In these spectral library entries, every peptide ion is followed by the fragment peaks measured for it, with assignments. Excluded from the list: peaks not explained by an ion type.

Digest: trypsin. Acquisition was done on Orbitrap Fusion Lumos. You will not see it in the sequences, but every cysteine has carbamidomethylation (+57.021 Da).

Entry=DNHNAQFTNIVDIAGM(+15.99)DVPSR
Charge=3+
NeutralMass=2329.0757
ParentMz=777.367
| peak_mz | I(rel) | ion |
| :-: | :-: | :-: |
| 1553.73 | 100 | b14 |
| 1536.70 | 9 | b14-NH3 |
| 1369.61 | 8 | b12 |
| 1175.57 | 7 | y11 |
| 1155.51 | 26 | b10 |
| 1111.56 | 31 | y11-CH4SO |
| 1076.50 | 16 | y10 |
| 1042.43 | 33 | b9 |
| 1012.51 | 38 | y10-CH4SO |
| 961.47 | 5 | y9 |
| 928.39 | 10 | b8 |
| 910.38 | 17 | b8-H2O |
| 897.47 | 25 | y9-CH4SO |
| 848.39 | 22 | y8 |
| 827.35 | 16 | b7 |
| 784.39 | 45 | y8-CH4SO |
| 713.35 | 53 | y7-CH4SO |
| 680.27 | 29 | b6 |
| 573.30 | 6 | y5 |
| 552.22 | 17 | b5 |
| 481.18 | 12 | b4 |
| 458.27 | 42 | y4 |
| 367.14 | 6 | b3 |
| 359.20 | 35 | y3 |
| 342.18 | 11 | y3-NH3 |
| 197.13 | 5 | internal VP |
| 175.12 | 17 | y1 |
ID confidence: 99%

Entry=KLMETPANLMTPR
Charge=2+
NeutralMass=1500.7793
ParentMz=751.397
| peak_mz | I(rel) | ion |
| :-: | :-: | :-: |
| 1501.78 | 21 | precursor |
| 1373.68 | 24 | y12 |
| 1260.61 | 75 | y11 |
| 1242.59 | 6 | y11-H2O |
| 1129.57 | 39 | b10 |
| 1111.55 | 8 | b10-H2O |
| 1000.53 | 42 | y9 |
| 982.51 | 2 | y9-H2O |
| 899.48 | 100 | y8 |
| 882.46 | 3 | y8-NH3 |
| 881.47 | 2 | y8-H2O |
| 802.42 | 6 | y7 |
| 731.39 | 7 | y6 |
| 628.31 | 3 | internal PANLMT |
| 617.34 | 4 | y5 |
| 603.32 | 3 | b5 |
| 585.31 | 4 | b5-H2O |
| 575.32 | 3 | a5 |
| 527.27 | 2 | internal PANLM |
| 504.26 | 5 | y4 |
| 502.27 | 2 | b4 |
| 474.28 | 3 | a4 |
| 450.24 | 3 | y8++ |
| 396.22 | 5 | internal PANL |
| 362.14 | 4 | internal MET |
| 356.20 | 4 | b3-NH3 |
| 355.22 | 6 | b3-H2O |
| 345.23 | 2 | a3 |
| 283.14 | 5 | internal PAN |
| 272.17 | 8 | y2 |
| 261.09 | 5 | internal ME |
| 255.15 | 5 | y2-NH3 |
| 245.13 | 3 | internal LM |
| 242.19 | 5 | b2 |
| 233.10 | 2 | internal MT |
| 225.16 | 3 | b2-NH3 |
| 224.18 | 5 | b2-H2O |
| 217.14 | 4 | internal LM-CO |
| 214.19 | 3 | a2 |
| 175.12 | 2 | y1 |
ID confidence: 99%

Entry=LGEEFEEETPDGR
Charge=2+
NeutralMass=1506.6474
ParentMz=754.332
| peak_mz | I(rel) | ion |
| :-: | :-: | :-: |
| 1394.57 | 33 | y12 |
| 1376.55 | 5 | y12-H2O |
| 1337.54 | 5 | y11 |
| 1208.51 | 39 | y10 |
| 1190.49 | 17 | y10-H2O |
| 1079.46 | 98 | y9 |
| 1061.46 | 7 | y9-H2O |
| 932.39 | 100 | y8 |
| 914.39 | 22 | y8-H2O |
| 803.35 | 81 | y7 |
| 785.34 | 16 | y7-H2O |
| 674.31 | 42 | y6 |
| 656.30 | 10 | y6-H2O |
| 545.27 | 46 | y5 |
| 444.22 | 50 | y4 |
| 429.20 | 11 | b4 |
| 427.19 | 22 | y4-NH3 |
| 406.16 | 11 | internal EEF |
| 401.20 | 4 | a4 |
| 388.15 | 9 | internal EEF-H2O |
| 347.17 | 5 | y3 |
| 316.11 | 24 | internal GEE |
| 300.16 | 25 | b3 |
| 298.10 | 7 | internal GEE-H2O |
| 277.12 | 19 | internal EF |
| 270.11 | 4 | internal PDG |
| 259.09 | 21 | internal EE |
| 249.12 | 10 | internal EF-CO |
| 241.08 | 13 | internal EE-H2O |
| 232.14 | 87 | y2 |
| 231.10 | 5 | internal ET |
| 213.09 | 9 | internal PD |
| 187.07 | 26 | internal GE |
| 175.12 | 16 | y1 |
| 171.11 | 29 | b2 |
| 159.08 | 9 | internal GE-CO |
| 158.09 | 6 | y1-NH3 |
| 143.12 | 5 | a2 |
ID confidence: 99%

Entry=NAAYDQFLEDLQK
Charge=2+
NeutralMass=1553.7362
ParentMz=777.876
| peak_mz | I(rel) | ion |
| :-: | :-: | :-: |
| 1369.67 | 26 | y11 |
| 1298.63 | 46 | y10 |
| 1135.56 | 51 | y9 |
| 1118.54 | 9 | y9-NH3 |
| 1035.44 | 11 | b9-NH3 |
| 1020.54 | 19 | y8 |
| 1003.51 | 31 | y8-NH3 |
| 906.40 | 14 | b8-NH3 |
| 892.48 | 51 | y7 |
| 875.46 | 8 | y7-NH3 |
| 745.41 | 41 | y6 |
| 632.33 | 37 | y5 |
| 614.32 | 12 | y5-H2O |
| 554.23 | 9 | internal YDQF |
| 505.23 | 16 | internal FLED |
| 503.28 | 40 | y4 |
| 407.16 | 19 | internal YDQ |
| 391.16 | 22 | internal DQF |
| 388.26 | 25 | y3 |
| 358.16 | 25 | internal LED |
| 279.10 | 12 | internal YD |
| 275.17 | 16 | y2 |
| 261.16 | 8 | internal FL |
| 258.15 | 23 | y2-NH3 |
| 257.16 | 12 | y2-H2O |
| 257.12 | 64 | b3 |
| 244.09 | 25 | internal DQ |
| 240.10 | 24 | b3-NH3 |
| 239.11 | 8 | b3-H2O |
| 235.11 | 10 | internal AY |
| 229.13 | 17 | a3 |
| 207.11 | 18 | internal AY-CO |
| 186.09 | 100 | b2 |
| 169.06 | 13 | b2-NH3 |
| 158.09 | 56 | a2 |
| 147.11 | 10 | y1 |
| 136.08 | 32 | imm Y |
ID confidence: 99%